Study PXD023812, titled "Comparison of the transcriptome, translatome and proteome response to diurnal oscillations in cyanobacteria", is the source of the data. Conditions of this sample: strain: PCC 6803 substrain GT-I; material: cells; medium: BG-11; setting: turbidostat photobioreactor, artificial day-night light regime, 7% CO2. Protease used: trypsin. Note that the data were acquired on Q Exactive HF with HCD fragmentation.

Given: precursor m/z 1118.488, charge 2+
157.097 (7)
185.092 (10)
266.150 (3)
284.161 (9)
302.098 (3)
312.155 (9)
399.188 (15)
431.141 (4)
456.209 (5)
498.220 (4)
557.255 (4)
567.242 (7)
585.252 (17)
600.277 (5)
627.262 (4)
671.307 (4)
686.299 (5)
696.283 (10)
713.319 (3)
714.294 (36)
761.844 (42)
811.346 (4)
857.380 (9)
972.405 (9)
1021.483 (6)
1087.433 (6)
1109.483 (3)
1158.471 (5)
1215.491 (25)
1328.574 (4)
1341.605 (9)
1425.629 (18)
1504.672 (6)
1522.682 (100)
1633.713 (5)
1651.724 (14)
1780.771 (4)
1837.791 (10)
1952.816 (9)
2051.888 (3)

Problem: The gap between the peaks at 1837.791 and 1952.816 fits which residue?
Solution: Here the gap is 115.025, a match for aspartate (D) with its residue mass of 115.027.

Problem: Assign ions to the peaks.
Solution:
m/z 157.097: a2
m/z 185.092: b2
m/z 266.150: b3-H2O
m/z 284.161: b3
m/z 302.098: internal-DGE
m/z 312.155: internal-PVD
m/z 399.188: b4
m/z 431.141: internal-DGEE
m/z 456.209: b5
m/z 498.220: internal-PVDGE
m/z 557.255: a6
m/z 567.242: b6-H2O
m/z 585.252: b6
m/z 600.277: y4
m/z 627.262: internal-PVDGEE
m/z 686.299: a7
m/z 696.283: b7-H2O
m/z 713.319: y12^2
m/z 714.294: b7
m/z 761.844: y13^2
m/z 811.346: b8
m/z 857.380: y6
m/z 972.405: y7
m/z 1021.483: b10
m/z 1087.433: y8
m/z 1109.483: p-H2O^2
m/z 1158.471: y9
m/z 1215.491: y10
m/z 1328.574: y11
m/z 1425.629: y12
m/z 1504.672: y13-H2O
m/z 1522.682: y13
m/z 1633.713: y14-H2O
m/z 1651.724: y14
m/z 1780.771: y15
m/z 1837.791: y16
m/z 1952.816: y17
m/z 2051.888: y18

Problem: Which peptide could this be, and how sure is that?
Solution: {"SPVDGEEPPIGADDQERFDY": 0.99}

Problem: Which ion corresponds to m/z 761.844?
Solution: The peak at m/z 761.844 belongs to y13^2, i.e. the last 13 residues (PPIGADDQERFDY), charge 2+.

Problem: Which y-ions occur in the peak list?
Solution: y4, y6, y7, y8, y9, y10, y11, y12, y13, y14, y15, y16, y17 and y18.

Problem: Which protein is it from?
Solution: Ycf66-like protein (slr0503, Q55823), residues 318 to 337.

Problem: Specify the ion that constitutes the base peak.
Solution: At m/z 1522.682 the ion is y13, which denotes the last 13 residues (PPIGADDQERFDY), charge 1+.